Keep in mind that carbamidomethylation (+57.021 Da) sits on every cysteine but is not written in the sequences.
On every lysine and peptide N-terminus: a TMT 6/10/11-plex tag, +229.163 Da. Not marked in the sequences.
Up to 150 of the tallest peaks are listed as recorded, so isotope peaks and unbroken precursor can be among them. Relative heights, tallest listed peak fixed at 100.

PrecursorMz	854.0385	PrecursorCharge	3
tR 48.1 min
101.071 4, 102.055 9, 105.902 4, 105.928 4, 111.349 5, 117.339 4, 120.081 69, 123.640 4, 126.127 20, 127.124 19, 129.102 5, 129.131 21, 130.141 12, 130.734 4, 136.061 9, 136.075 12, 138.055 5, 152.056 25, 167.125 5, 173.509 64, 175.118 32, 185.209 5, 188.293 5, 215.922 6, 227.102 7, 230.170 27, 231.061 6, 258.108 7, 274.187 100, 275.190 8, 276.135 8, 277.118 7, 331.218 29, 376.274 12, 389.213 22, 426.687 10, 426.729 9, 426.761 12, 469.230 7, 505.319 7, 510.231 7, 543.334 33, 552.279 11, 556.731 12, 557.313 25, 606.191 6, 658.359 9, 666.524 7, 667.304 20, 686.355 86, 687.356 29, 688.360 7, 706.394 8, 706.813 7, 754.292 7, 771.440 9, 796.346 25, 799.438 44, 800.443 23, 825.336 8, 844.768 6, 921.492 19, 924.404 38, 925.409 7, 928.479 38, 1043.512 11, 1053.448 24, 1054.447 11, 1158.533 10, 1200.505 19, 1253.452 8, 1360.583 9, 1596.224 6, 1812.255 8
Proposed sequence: TPEELEDDSDFEQEDYDVR 0.99
Modifications: only the fixed ones; Molecular formula: C105[13C]4H159N24[15N]O46; Calculated monoisotopic mass: 2559.0976 Da; Mass error: -1.5 ppm; Share of listed intensity explained: 71%; Species: Homo sapiens; Residues the ladder does not order: P2-E3, S9-D10
Peak assignments:
175.118  y1
274.187  y2
389.213  y3
552.279  y4
667.304  y5
796.346  y6
924.404  y7
1053.448  y8
1200.505  y9
331.218  b1
557.313  b3
686.355  b4
799.438  b5
928.479  b6
1043.512  b7
1158.533  b8
1360.583  b10
658.359  a4
771.440  a5
227.102  internal-PE
231.061  internal-DD
258.108  internal-EQ
277.118  internal-FE
469.230  internal-PEEL
101.071  Q immonium
102.055  E immonium
120.081  F immonium
136.075  Y immonium
230.170  cleaved tag
126.127  reporter
127.124  reporter
129.131  reporter
130.141  reporter
275.190  y2 isotope
687.356  b4 isotope
688.360  b4 2nd isotope
800.443  b5 isotope
925.409  y7 isotope
1054.447  y8 isotope

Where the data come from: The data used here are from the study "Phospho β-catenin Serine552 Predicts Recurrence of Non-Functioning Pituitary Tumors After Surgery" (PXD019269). Species sampled: Homo sapiens. Sample conditions: material: pituitary tumour tissue; clinical group: non-functioning pituitary tumour; extract: TiO2 phosphopeptide enrichment; tmt channels: non-invasive/non-recurrent (126), invasive (127, 129), recurrent (130); fraction: bRPLC fraction 9. Proteolysis: trypsin. Instrument: LTQ Orbitrap (fragmentation by HCD).